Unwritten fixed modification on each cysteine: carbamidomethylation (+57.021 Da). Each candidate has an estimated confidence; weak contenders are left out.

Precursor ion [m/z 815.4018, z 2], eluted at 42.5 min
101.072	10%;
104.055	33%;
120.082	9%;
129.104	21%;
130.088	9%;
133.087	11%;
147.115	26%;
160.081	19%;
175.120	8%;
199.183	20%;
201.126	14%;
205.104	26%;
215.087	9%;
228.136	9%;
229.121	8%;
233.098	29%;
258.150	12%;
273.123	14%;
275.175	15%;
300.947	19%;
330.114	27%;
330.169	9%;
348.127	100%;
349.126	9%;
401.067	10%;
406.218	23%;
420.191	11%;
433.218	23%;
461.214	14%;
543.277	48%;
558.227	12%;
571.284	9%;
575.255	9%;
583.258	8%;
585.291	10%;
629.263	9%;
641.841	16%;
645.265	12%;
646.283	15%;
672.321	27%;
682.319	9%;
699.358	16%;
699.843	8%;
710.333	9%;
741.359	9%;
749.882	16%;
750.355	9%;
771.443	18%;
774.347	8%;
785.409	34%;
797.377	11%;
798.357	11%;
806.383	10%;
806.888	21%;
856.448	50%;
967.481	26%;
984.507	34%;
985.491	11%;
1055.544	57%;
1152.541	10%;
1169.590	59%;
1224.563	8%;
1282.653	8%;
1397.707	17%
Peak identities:
147.115: y(1)
275.175: y(2)
406.218: y(3)
543.277: y(4)
672.321: y(5)
785.409: y(6)
856.448: y(7)
984.507: y(8)
1055.544: y(9)
1169.590: y(10)
585.291: y(10)++
641.841: y(11)++
1397.707: y(12)
699.358: y(12)++
749.882: y(13)++
233.098: b(2)
348.127: b(3)
461.214: b(4)
575.255: b(5)
774.347: b(7)
129.104: y(1)-H2O
130.088: y(1)-NH3
258.150: y(2)-NH3
967.481: y(8)-NH3
741.359: y(13)-NH3++
215.087: b(2)-H2O
330.114: b(3)-H2O
558.227: b(5)-NH3
629.263: b(6)-NH3
205.104: a(2)
433.218: a(4)
806.888: p-NH3++
201.126: internal DL-CO
228.136: internal LN
229.121: internal DL
330.169: internal TDL
101.072: imm Q
104.055: imm M
Possible peptides:
1. MTDLNAQALEHMQK | firm, 99%
Modified residues: none | Matched intensity: 75% | Bond coverage: 13 of 13 | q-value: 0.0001 | Precursor neutral mass: 1628.789 Da | Order not fixed by the main ion series: none

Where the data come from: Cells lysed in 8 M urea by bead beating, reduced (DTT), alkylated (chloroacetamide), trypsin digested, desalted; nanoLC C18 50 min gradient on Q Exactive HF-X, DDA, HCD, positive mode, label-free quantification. Sample conditions: material: bacterial cells; medium: meat simulation medium; time: exponential growth phase. Protease used: trypsin. Run on Q Exactive HF-X, fragmented with HCD.